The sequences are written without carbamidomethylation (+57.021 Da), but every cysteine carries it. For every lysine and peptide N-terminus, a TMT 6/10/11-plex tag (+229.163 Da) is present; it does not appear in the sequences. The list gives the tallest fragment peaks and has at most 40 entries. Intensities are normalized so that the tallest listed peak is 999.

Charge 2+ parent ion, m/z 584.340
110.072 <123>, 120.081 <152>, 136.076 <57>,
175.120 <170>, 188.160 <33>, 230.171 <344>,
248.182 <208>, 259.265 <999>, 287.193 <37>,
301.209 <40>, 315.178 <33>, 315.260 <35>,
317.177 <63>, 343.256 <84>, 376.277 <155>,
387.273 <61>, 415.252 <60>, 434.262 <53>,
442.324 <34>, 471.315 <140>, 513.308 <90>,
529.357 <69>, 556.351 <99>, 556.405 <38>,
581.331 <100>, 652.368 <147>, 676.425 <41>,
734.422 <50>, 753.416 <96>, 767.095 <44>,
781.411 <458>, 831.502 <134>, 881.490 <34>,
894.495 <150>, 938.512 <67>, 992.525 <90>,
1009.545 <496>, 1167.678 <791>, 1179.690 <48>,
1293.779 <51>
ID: GFFAELVR
Match confidence: 99%
PTMs: only the fixed ones
Elemental formula: C53[13C]4H87N12[15N]O13
Explained intensity: 44%
Bonds covered: 7 of 7
Matched peaks:
| m/z | ion |
|---|---|
| 1167.678 | precursor |
| 781.411 | b5 |
| 230.171 | tag ion |
| 175.120 | y1 |
| 120.081 | imm F |
| 894.495 | b6 |
| 652.368 | b4 |
| 581.331 | b3 |
| 753.416 | a5 |
| 387.273 | y3 |
| 434.262 | b2 |
| 734.422 | y6 |
| 287.193 | b1 |
| 881.490 | y7 |

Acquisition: The origin of the sample is Bacillus subtilis PY79. Sample conditions: strain: PY79; material: mature spores; extract: high pH reversed-phase peptide fraction; fraction: 7. The protein sample was treated with trypsin for digestion. Measurements were performed with Orbitrap Fusion as the instrument.